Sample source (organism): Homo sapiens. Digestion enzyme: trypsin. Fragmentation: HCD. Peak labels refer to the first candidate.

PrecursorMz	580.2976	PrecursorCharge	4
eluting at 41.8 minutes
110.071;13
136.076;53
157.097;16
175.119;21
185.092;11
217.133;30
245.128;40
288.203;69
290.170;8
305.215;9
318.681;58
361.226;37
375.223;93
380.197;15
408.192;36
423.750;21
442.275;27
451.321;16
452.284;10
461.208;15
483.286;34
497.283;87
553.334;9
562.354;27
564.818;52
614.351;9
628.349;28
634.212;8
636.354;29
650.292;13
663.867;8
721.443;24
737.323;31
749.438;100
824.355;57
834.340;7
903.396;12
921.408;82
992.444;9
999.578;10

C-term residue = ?
R = arginine.

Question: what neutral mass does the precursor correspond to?
Applying (m/z − 1.00728) × 4 yields 2317.161 Da.

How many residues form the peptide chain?
Length: 18 residues.

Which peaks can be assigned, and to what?
175.12 y1, 288.20 y2, 650.29 y5, 737.32 y6, 824.36 y7, 921.41 y8, 461.21 y8(2+), 992.44 y9, 442.28 b1, 290.17 b2(2+), 636.35 b3, 318.68 b3(2+), 749.44 b4, 375.22 b4(2+), 423.75 b5(2+), 497.28 b6(2+), 628.35 b8(2+), 663.87 b9(2+), 903.40 y8-18, 721.44 a4, 157.10 internal PS-28, 185.09 internal PS, 217.13 internal PF-28, 245.13 internal PF, 408.19 internal PFY, 634.21 internal PSSSC(+57.02)D, 110.07 H immonium, 136.08 Y immonium, 305.22 cleaved tag

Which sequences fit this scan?
1. (+304.21)-HHGIPFYVAAPSSSC(+57.02)DLR 99%

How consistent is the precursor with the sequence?
m/z calculated: 580.2972. Resulting error: +0.6 ppm.

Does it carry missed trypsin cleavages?
No, none.

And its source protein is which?
Methylthioribose-1-phosphate isomerase (MRI1, Q9BV20), residues 271 to 288.

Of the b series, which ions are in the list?
b1, b2, b3, b4, b5, b6, b8 and b9.